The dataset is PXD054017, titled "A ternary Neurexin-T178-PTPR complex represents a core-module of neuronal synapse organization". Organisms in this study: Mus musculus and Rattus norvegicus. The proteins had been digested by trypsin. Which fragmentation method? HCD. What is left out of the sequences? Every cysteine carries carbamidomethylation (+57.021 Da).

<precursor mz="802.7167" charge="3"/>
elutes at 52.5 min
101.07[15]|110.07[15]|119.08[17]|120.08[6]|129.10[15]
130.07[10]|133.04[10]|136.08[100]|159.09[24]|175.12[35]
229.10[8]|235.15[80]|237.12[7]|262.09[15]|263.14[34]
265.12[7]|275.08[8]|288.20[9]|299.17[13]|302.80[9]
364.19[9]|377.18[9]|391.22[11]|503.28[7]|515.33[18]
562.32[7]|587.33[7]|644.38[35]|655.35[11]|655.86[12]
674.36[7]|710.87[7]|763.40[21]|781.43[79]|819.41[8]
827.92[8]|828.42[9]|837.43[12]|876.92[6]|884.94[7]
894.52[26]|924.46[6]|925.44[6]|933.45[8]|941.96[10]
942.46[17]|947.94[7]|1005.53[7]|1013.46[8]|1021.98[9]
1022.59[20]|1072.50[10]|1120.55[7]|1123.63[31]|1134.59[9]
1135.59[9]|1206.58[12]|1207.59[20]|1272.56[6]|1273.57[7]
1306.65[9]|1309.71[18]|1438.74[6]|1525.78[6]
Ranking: {"VYTCNNESEWTQIHENIIR": "near certain, 99%"}
Modifications: only the fixed ones
Error: +8.8 ppm
Cleavages seen: 16 of 18
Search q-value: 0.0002
Residues the ladder does not order: V1-Y2, N16-I17
Peaks accounted for:
175.12  y1+
288.20  y2+
515.33  y4+
644.38  y5+
781.43  y6+
391.22  y6++
894.52  y7+
1022.59  y8+
1123.63  y9+
562.32  y9++
1309.71  y10+
655.35  y10++
1438.74  y11+
1525.78  y12+
763.40  y12++
827.92  y13++
884.94  y14++
941.96  y15++
1021.98  y16++
1072.50  y17++
263.14  b2+
364.19  b3+
503.28  y8-NH3++
710.87  y11-H2O++
819.41  y13-NH3++
933.45  y15-NH3++
1013.46  y16-NH3++
235.15  a2+
229.10  internal NN
237.12  internal YT-CO
262.09  internal TC
265.12  internal YT
275.08  internal CN
101.07  imm Q
110.07  imm H
133.04  imm C(cam)
136.08  imm Y
159.09  imm W
655.86  y10++ 13C
828.42  y13++ 13C
942.46  y15++ 13C